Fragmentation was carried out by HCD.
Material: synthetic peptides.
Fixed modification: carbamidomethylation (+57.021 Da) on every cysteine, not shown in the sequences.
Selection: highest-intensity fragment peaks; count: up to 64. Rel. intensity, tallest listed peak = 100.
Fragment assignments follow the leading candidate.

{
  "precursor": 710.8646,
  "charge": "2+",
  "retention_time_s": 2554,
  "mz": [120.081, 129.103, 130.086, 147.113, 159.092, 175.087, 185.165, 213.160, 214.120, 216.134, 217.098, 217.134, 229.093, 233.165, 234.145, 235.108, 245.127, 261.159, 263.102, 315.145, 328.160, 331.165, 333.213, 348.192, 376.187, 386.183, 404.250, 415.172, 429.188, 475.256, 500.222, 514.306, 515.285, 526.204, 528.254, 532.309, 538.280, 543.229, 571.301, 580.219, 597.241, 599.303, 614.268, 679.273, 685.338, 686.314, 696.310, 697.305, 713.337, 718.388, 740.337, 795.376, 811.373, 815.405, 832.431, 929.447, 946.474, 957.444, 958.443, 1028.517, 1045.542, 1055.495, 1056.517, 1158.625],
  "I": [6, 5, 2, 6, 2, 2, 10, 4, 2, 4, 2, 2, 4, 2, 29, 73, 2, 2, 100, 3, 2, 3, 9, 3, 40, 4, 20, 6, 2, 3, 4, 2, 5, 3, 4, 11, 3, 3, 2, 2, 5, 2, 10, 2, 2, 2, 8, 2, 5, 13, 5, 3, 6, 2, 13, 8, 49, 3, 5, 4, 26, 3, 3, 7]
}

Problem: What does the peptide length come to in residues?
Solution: Peptide length = 12 residues.

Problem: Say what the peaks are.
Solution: 147.11 = y1 | 234.15 = y2 | 333.21 = y3 | 404.25 = y4 | 532.31 = y5 | 718.39 = y6 | 832.43 = y7 | 946.47 = y8 | 1045.54 = y9 | 1158.63 = y10 | 263.10 = b2 | 376.19 = b3 | 475.26 = b4 | 129.10 = y1-H2O | 130.09 = y1-NH3 | 216.13 = y2-H2O | 515.29 = y5-NH3 | 815.41 = y7-NH3 | 929.45 = y8-NH3 | 1028.52 = y9-NH3 | 571.30 = y10-NH3++ | 686.31 = b6-NH3 | 235.11 = a2 | 348.19 = a3 | 185.17 = internal-LV-CO | 213.16 = internal-LV | 214.12 = internal-VN | 229.09 = internal-NN | 233.17 = internal-FL-CO | 261.16 = internal-FL | 315.15 = internal-WQ | 328.16 = internal-VNN | 386.18 = internal-WQA | 415.17 = internal-NNW | 429.19 = internal-NWQ | 500.22 = internal-NWQA | 543.23 = internal-NNWQ | 120.08 = imm. F | 159.09 = imm. W

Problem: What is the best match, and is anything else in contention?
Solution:
1. DFLVNNWQAVSK - very strong

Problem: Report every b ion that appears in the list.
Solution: b2, b3 and b4.

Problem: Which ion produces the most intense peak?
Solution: Ion b2 is the peak at m/z 263.102: the first 2 residues (DF), charge 1+.

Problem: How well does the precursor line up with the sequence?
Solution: m/z calculated: 710.8646. Resulting error: 0.0 ppm.